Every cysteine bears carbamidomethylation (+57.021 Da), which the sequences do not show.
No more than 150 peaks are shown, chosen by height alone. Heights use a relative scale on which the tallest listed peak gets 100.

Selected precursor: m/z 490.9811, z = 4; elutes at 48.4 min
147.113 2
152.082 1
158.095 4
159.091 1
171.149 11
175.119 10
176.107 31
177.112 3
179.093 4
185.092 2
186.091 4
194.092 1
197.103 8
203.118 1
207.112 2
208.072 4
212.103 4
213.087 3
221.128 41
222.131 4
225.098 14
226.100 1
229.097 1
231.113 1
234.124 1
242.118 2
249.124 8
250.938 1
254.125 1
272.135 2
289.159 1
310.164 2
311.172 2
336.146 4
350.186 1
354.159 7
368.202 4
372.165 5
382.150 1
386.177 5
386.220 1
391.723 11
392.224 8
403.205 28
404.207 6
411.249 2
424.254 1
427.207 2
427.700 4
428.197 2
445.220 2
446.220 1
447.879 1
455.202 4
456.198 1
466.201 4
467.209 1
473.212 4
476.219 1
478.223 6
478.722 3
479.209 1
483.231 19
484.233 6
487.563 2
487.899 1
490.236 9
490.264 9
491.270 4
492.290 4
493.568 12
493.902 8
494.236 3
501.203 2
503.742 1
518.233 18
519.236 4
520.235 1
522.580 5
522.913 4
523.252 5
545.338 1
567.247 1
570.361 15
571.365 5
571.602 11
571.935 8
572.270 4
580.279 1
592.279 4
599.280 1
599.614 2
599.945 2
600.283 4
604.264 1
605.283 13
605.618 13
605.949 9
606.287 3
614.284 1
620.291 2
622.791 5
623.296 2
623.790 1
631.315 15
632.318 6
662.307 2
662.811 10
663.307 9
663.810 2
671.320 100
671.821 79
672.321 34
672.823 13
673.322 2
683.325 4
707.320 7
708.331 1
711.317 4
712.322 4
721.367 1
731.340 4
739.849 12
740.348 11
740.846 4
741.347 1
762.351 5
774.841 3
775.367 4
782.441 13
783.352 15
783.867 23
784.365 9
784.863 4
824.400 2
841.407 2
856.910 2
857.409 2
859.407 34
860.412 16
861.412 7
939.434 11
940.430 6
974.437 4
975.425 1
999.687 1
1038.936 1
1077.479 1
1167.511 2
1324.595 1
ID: FTFSHPNRDPMIDNNR
Est. probability: 0.99
Molecular formula: C84H125N27O26S | Share of listed intensity explained: 69% | Bonds covered: 14 of 15 | Protein match: Protein arginine N-methyltransferase 5 (PRMT5, O14744) | Position in protein: 519-534 | Organism: Homo sapiens
What each peak is: y11^2 (671.320) | y11^2 M+1 (671.821) | a2 (221.128) | y7 (859.407) | y11^2 M+2 (672.321) | y3 (403.205) | int. PNRD (483.231) | y4 (518.233) | y7 M+1 (860.412) | y5 (631.315) | int. SH (225.098) | y15^3 M+1 (605.618) | y11^2 M+3 (672.823) | y15^3 (605.283) | y12^3 (493.568) | y12^2 (739.849) | y14^3 (571.602) | y12^2 M+1 (740.348) | y1 (175.119) | y11-NH3^2 (662.811) | y15^3 M+2 (605.949) | y11-NH3^2 M+1 (663.307) | y14^3 M+1 (571.935) | b2 (249.124) | int. SH-CO (197.103) | y12^3 M+1 (493.902) | int. FSH-H2O (354.159) | y7 M+2 (861.412) | y3 M+1 (404.207) | y5 M+1 (632.318) | int. PNRD M+1 (484.233) | int. FSH (372.165) | y6 (762.351) | y3-NH3 (386.177) | y10^2 (622.791) | y13^3 (522.580) | y13^3 M+2 (523.252) | y1-NH3 (158.095) | a2 M+1 (222.131) | int. PN (212.103) | y14^3 M+2 (572.270) | y4 M+1 (519.236) | y12-NH3^2 (731.340) | y12^2 M+2 (740.846) | a3 (368.202) | int. TFSH (473.212) | y13^3 M+1 (522.913) | b10^2 (600.283) | y8 (974.437) | int. DP (213.087) | y12^3 M+2 (494.236) | y15^3 M+3 (606.287) | y11-NH3^2 M+2 (663.810) | y2-NH3 (272.135) | y4-NH3 (501.203) | y14^2 M+1 (857.409) | y10^2 M+1 (623.296) | y14^2 (856.910) | y11-H2O^2 (662.307) | y7-H2O (841.407) | int. DP-CO (185.092) | y5-NH3 (614.284) | int. SH M+1 (226.100) | y4 M+2 (520.235) | int. PNRDP (580.279) | y11-NH3 (1324.595) | y11^3 (447.879) | b2-H2O (231.113) | y12^2 M+3 (741.347) | y2 (289.159) | y8-NH3^2 (479.209)

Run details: The sample was sourced from Homo sapiens. The sample: material: cells; genotype: EGFR Y998A; extract: EGFR immunoprecipitate; method: AP-MS, Q Exactive. Fragmentation: HCD.